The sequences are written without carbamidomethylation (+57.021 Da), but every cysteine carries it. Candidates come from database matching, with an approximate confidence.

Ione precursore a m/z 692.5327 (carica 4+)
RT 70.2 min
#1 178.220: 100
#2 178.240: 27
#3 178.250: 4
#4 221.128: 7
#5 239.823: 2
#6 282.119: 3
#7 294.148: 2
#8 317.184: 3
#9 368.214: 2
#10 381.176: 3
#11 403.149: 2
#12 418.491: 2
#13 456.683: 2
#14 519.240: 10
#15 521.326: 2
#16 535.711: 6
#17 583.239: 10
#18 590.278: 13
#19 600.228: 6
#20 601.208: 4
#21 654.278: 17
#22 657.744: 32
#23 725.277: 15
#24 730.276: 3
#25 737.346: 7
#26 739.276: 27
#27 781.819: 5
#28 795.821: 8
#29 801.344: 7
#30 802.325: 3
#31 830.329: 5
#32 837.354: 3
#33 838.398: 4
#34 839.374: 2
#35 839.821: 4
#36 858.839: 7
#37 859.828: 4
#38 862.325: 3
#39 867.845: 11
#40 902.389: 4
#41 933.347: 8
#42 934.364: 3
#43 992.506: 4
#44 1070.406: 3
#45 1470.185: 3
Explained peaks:
- y2, 294.148
- y3, 381.176
- y5, 583.239
- y6, 654.278
- y7, 801.344
- y8, 902.389
- b5, 601.208
- b7, 862.325
- b8, 933.347
- b9, 1070.406
- b9++, 535.711
- b10++, 600.228
- b11++, 657.744
- b12++, 739.276
- b13++, 795.821
- b15++, 867.845
- y3-CH4SO, 317.184
- y5-CH4SO, 519.240
- y6-CH4SO, 590.278
- y7-CH4SO, 737.346
- y8-CH4SO, 838.398
- b12-H2O++, 730.276
- b14-H2O++, 830.329
- b15-H2O++, 858.839
Leading candidate: SCSHEFNAHEDYISGMTFASDSM(ox)K [99%]
Modifications: oxidation on M23
Monoisotopic mass: 2766.0996 Da
Intensity explained: 50%
Bond coverage: 15 of 23

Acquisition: Material from Arabidopsis thaliana was analysed. Experimental condition: strain: Col-0; method: IP-MS, 140 min gradient, Orbitrap. Peptides were generated by digestion with trypsin. MS/MS fragmentation: HCD.